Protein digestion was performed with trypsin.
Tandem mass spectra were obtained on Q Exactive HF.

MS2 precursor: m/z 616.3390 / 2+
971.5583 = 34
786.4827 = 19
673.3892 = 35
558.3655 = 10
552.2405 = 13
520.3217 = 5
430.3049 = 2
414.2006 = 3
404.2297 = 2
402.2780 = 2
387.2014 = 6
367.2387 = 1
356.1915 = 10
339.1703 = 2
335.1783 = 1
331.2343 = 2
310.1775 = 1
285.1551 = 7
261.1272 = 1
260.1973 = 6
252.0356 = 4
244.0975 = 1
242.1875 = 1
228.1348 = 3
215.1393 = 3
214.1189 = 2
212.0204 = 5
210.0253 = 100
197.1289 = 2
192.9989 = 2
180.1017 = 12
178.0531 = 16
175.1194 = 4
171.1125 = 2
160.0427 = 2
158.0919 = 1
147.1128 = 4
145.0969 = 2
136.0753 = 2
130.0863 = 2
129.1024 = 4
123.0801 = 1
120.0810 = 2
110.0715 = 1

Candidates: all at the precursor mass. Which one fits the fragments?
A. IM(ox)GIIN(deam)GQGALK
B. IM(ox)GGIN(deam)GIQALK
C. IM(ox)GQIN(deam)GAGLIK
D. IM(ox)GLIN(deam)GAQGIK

C, which is IM(ox)GQIN(deam)GAGLIK.

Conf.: confident
Ions assigned: 129.1024 y(1)-H2O, 130.0863 y(1)-NH3, 147.1128 y(1), 197.1289 b(2)-CH4SO, 242.1875 y(2)-H2O, 260.1973 y(2), 261.1272 b(2), 414.2006 internal-GQIN(deam), 430.3049 y(4), 558.3655 y(6), 673.3892 y(7), 786.4827 y(8), 971.5583 y(10)